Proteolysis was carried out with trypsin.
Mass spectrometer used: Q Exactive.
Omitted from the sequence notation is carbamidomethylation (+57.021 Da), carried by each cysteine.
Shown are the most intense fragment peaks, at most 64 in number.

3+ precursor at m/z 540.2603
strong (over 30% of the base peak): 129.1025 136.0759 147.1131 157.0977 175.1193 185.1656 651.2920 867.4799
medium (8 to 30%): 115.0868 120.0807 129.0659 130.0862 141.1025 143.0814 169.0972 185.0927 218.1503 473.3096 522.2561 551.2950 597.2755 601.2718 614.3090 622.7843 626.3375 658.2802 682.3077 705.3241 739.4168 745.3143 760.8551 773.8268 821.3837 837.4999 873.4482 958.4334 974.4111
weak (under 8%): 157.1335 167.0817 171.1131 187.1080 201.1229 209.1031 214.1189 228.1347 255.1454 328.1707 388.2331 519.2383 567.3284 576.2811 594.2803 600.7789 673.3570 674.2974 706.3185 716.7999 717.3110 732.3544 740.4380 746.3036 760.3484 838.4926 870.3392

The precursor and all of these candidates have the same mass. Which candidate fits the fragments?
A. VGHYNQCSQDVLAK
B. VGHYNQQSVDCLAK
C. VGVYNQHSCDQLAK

Answer: C
Matched b and y ion counts: 4 for A, 4 for B and 7 for C.

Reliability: 99%
Fragment ions: 129.1025 is a2; 136.0759 is imm(Y); 147.1131 is y1; 157.0977 is b2; 218.1503 is y2; 821.3837 is y7; 130.0862 is y1-NH3; 682.3077 is y11++; 201.1229 is y2-NH3; 600.7789 is y10++; 760.3484 is y13++